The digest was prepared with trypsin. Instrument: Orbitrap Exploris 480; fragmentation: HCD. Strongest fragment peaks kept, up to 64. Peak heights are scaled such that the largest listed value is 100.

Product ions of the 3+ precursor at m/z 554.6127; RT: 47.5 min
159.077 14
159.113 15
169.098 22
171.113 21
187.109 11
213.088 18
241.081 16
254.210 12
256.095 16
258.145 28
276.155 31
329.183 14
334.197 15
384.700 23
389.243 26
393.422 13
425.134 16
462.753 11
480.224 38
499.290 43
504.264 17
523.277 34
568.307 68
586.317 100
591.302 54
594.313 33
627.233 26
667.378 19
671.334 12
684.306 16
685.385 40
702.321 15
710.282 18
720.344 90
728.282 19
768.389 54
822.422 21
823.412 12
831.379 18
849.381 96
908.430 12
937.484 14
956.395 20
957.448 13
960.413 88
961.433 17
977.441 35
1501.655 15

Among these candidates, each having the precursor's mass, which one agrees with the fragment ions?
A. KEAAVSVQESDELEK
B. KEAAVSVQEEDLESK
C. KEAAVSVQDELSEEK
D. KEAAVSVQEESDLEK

KEAAVSVQEESDLEK, candidate D. Series b and y, matched ions: 10 for A, 9 for B, 8 for C and 12 for D.

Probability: 0.99
Assignments:
b6: 586.317
y7: 849.381
y6: 720.344
y8-NH3: 960.413
b6-H2O: 568.307
y5: 591.302
b5: 499.290
b7: 685.385
y8-H2O(2+): 480.224
y8: 977.441
y2: 276.155
b2: 258.145
y3: 389.243
int. VS-H2O: 169.098
int. AV: 171.113
b7-H2O: 667.378
y7-H2O: 831.379
y4: 504.264
b7-H2O(2+): 334.197
int. VS-CO: 159.113
y6-H2O: 702.321
b3: 329.183
int. VS: 187.109